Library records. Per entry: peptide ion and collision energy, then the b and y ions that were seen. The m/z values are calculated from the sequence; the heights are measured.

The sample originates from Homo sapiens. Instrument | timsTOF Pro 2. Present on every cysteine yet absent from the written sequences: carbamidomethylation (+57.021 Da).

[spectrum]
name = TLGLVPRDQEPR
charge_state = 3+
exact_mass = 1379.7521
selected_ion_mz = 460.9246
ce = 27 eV
MZ: 215.139 | rel: 30 | annotation: b_2; MZ: 272.160 | rel: 66 | annotation: b_3; MZ: 272.172 | rel: 184 | annotation: y_2; MZ: 385.245 | rel: 57 | annotation: b_4; MZ: 449.230 | rel: 112 | annotation: y_7^2;
MZ: 498.765 | rel: 81 | annotation: y_8^2; MZ: 529.273 | rel: 144 | annotation: y_4; MZ: 555.301 | rel: 56 | annotation: b_10^2; MZ: 555.307 | rel: 98 | annotation: y_9^2; MZ: 583.817 | rel: 999 | annotation: y_10^2;
MZ: 603.828 | rel: 90 | annotation: b_11^2; MZ: 640.359 | rel: 244 | annotation: y_11^2; MZ: 644.300 | rel: 61 | annotation: y_5; MZ: 897.454 | rel: 36 | annotation: y_7; MZ: 980.552 | rel: 80 | annotation: b_9

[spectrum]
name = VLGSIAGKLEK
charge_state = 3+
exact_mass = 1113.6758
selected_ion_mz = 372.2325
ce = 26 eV
MZ: 276.155 | rel: 205 | annotation: y_2; MZ: 323.200 | rel: 219 | annotation: y_6^2; MZ: 357.213 | rel: 129 | annotation: b_4; MZ: 379.742 | rel: 268 | annotation: y_7^2; MZ: 389.239 | rel: 367 | annotation: y_3;
MZ: 517.334 | rel: 235 | annotation: y_4; MZ: 574.356 | rel: 379 | annotation: y_5; MZ: 645.393 | rel: 999 | annotation: y_6; MZ: 758.477 | rel: 386 | annotation: y_7; MZ: 845.509 | rel: 21 | annotation: y_8;
MZ: 902.531 | rel: 190 | annotation: y_9

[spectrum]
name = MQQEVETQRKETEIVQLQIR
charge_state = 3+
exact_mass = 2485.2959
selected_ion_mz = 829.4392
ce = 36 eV
MZ: 260.106 | rel: 631 | annotation: b_2; MZ: 288.203 | rel: 243 | annotation: y_2; MZ: 388.165 | rel: 437 | annotation: b_3; MZ: 416.262 | rel: 943 | annotation: y_3; MZ: 517.208 | rel: 999 | annotation: b_4;
MZ: 529.346 | rel: 402 | annotation: y_4; MZ: 616.276 | rel: 139 | annotation: b_5; MZ: 629.814 | rel: 423 | annotation: b_10^2; MZ: 657.404 | rel: 62 | annotation: y_5; MZ: 694.335 | rel: 278 | annotation: b_11^2;
MZ: 744.859 | rel: 631 | annotation: b_12^2; MZ: 745.319 | rel: 368 | annotation: b_6; MZ: 756.473 | rel: 624 | annotation: y_6; MZ: 756.946 | rel: 326 | annotation: y_12^2; MZ: 809.380 | rel: 562 | annotation: b_13^2;
MZ: 846.366 | rel: 389 | annotation: b_7; MZ: 869.557 | rel: 416 | annotation: y_7; MZ: 871.500 | rel: 548 | annotation: y_14^2; MZ: 936.021 | rel: 666 | annotation: y_15^2; MZ: 974.425 | rel: 381 | annotation: b_8;
MZ: 979.486 | rel: 513 | annotation: b_16^2; MZ: 985.555 | rel: 479 | annotation: y_16^2; MZ: 1050.076 | rel: 520 | annotation: y_17^2; MZ: 1099.647 | rel: 930 | annotation: y_9; MZ: 1114.106 | rel: 736 | annotation: y_18^2;
MZ: 1178.135 | rel: 736 | annotation: y_19^2; MZ: 1228.690 | rel: 361 | annotation: y_10

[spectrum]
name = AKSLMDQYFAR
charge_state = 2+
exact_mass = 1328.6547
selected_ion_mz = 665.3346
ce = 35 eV
MZ: 287.171 | rel: 385 | annotation: b_3; MZ: 556.288 | rel: 412 | annotation: y_4; MZ: 684.346 | rel: 348 | annotation: y_5; MZ: 799.373 | rel: 220 | annotation: y_6; MZ: 930.414 | rel: 321 | annotation: y_7;
MZ: 1043.498 | rel: 440 | annotation: y_8; MZ: 1130.530 | rel: 999 | annotation: y_9; MZ: 1258.625 | rel: 92 | annotation: y_10

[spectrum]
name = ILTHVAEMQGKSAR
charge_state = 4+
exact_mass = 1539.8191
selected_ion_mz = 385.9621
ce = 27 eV
MZ: 323.685 | rel: 847 | annotation: y_6^2; MZ: 333.188 | rel: 999 | annotation: y_3; MZ: 461.283 | rel: 608 | annotation: y_4; MZ: 518.305 | rel: 608 | annotation: y_5; MZ: 646.363 | rel: 391 | annotation: y_6;
MZ: 777.404 | rel: 760 | annotation: y_7; MZ: 906.446 | rel: 391 | annotation: y_8

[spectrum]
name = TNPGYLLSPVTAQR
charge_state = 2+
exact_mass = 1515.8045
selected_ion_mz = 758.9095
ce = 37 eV
MZ: 313.151 | rel: 344 | annotation: b_3; MZ: 475.262 | rel: 380 | annotation: y_4; MZ: 533.235 | rel: 587 | annotation: b_5; MZ: 574.331 | rel: 497 | annotation: y_5; MZ: 646.320 | rel: 148 | annotation: b_6;
MZ: 671.383 | rel: 370 | annotation: y_6; MZ: 758.416 | rel: 581 | annotation: y_7; MZ: 759.404 | rel: 349 | annotation: b_7; MZ: 846.436 | rel: 301 | annotation: b_8; MZ: 871.500 | rel: 999 | annotation: y_8;
MZ: 984.584 | rel: 449 | annotation: y_9; MZ: 1042.557 | rel: 48 | annotation: b_10; MZ: 1147.647 | rel: 137 | annotation: y_10; MZ: 1204.668 | rel: 174 | annotation: y_11; MZ: 1301.721 | rel: 127 | annotation: y_12

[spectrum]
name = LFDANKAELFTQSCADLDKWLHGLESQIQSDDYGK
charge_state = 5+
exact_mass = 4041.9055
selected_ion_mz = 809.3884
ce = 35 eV
MZ: 261.160 | rel: 210 | annotation: b_2; MZ: 367.198 | rel: 356 | annotation: y_3; MZ: 376.187 | rel: 125 | annotation: b_3; MZ: 447.224 | rel: 386 | annotation: b_4; MZ: 463.217 | rel: 369 | annotation: y_8^2;
MZ: 482.225 | rel: 227 | annotation: y_4; MZ: 561.267 | rel: 318 | annotation: b_5; MZ: 597.251 | rel: 224 | annotation: y_5; MZ: 625.824 | rel: 125 | annotation: b_11^2; MZ: 684.284 | rel: 362 | annotation: y_6;
MZ: 733.370 | rel: 244 | annotation: b_13^2; MZ: 760.399 | rel: 108 | annotation: b_7; MZ: 788.866 | rel: 576 | annotation: y_14^2; MZ: 812.342 | rel: 999 | annotation: y_7; MZ: 813.385 | rel: 237 | annotation: b_14^2;
MZ: 889.441 | rel: 420 | annotation: b_8; MZ: 925.426 | rel: 68 | annotation: y_8; MZ: 962.959 | rel: 183 | annotation: b_17^2; MZ: 1002.525 | rel: 298 | annotation: b_9; MZ: 1053.485 | rel: 156 | annotation: y_9;
MZ: 1116.550 | rel: 115 | annotation: y_19^2; MZ: 1149.594 | rel: 61 | annotation: b_10; MZ: 1177.560 | rel: 183 | annotation: b_20^2; MZ: 1209.582 | rel: 173 | annotation: y_21^2; MZ: 1269.559 | rel: 230 | annotation: y_11;
MZ: 1289.598 | rel: 210 | annotation: y_22^2; MZ: 1333.114 | rel: 301 | annotation: y_23^2; MZ: 1382.643 | rel: 196 | annotation: y_12; MZ: 1447.667 | rel: 254 | annotation: y_25^2

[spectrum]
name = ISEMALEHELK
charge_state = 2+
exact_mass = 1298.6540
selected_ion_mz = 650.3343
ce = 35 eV
MZ: 260.197 | rel: 333 | annotation: y_2; MZ: 330.166 | rel: 386 | annotation: b_3; MZ: 389.239 | rel: 92 | annotation: y_3; MZ: 526.298 | rel: 227 | annotation: y_4; MZ: 655.341 | rel: 999 | annotation: y_5;
MZ: 768.425 | rel: 164 | annotation: y_6; MZ: 839.462 | rel: 560 | annotation: y_7; MZ: 970.503 | rel: 420 | annotation: y_8; MZ: 1040.472 | rel: 232 | annotation: b_9; MZ: 1099.545 | rel: 179 | annotation: y_9;
MZ: 1186.577 | rel: 270 | annotation: y_10